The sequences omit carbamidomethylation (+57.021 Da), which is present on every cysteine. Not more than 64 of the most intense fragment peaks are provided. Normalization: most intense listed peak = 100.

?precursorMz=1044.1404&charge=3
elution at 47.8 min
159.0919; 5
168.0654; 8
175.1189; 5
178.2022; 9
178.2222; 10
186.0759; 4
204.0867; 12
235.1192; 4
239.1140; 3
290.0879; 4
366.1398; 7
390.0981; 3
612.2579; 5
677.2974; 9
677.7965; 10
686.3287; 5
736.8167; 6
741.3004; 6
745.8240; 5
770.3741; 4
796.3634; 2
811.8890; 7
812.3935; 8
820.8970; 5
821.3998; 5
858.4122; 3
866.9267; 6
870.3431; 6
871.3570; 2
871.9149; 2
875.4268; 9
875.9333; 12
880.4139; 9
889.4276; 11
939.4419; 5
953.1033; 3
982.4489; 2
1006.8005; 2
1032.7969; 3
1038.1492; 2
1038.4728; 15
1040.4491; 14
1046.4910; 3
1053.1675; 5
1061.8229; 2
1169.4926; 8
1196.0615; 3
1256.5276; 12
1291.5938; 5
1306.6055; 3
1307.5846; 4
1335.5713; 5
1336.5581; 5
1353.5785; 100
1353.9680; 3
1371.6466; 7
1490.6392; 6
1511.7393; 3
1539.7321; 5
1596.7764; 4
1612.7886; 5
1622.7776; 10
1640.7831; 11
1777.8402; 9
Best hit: WSSTSPHRPTFSPATHPSEGLEENYCR (confidence 99%)
Chemical formula: C135H196N40O45S
Precursor error: -0.2 ppm
Share of listed intensity explained: 73%
From protein: Plasminogen (PLG, P12545)
Position in protein: 127-153
Species: Macaca mulatta
Order not fixed by the main ion series: W1-S2, S3-S5, P6-R8, P9-S12, P13-A14, G20-L21, N24-C26
Assigned peaks:
1353.5785 y11
1038.4728 parent-NH3^3+
1040.4491 y8
1256.5276 y10
889.4276 b16^2+
1640.7831 b15
1622.7776 b15-H2O
677.7965 y11^2+ iso1
1777.8402 b16
677.2974 y11^2+
880.4139 b16-H2O^2+
812.3935 b15-H2O^2+ iso1
1169.4926 y9
811.8890 b15-H2O^2+
1371.6466 b12
870.3431 y6
736.8167 y12-H2O^2+
741.3004 y5
1490.6392 y12
1612.7886 a15
939.4419 b8
1291.5938 y22^2+
821.3998 b15^2+ iso1
745.8240 y12^2+
175.1189 y1
1539.7321 b14
612.2579 y4
686.3287 b12^2+
1336.5581 y11-NH3
1335.5713 y11-H2O
820.8970 b15^2+
159.0919 imm. W
770.3741 b14^2+
235.1192 internal PH
239.1140 internal TH
1511.7393 a14
953.1033 y25^3+
1038.1492 parent-H2O^3+

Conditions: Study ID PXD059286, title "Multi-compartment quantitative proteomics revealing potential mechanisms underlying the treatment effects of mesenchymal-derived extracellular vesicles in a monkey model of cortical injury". The sample was sourced from Macaca mulatta. Sample conditions: material: depleted plasma; health: cortical injury of primary motor cortex; time: 14 days after injury (before second infusion). The peptides come from proteins digested with trypsin. Fragmentation by HCD; spectra measured on Orbitrap Fusion Lumos.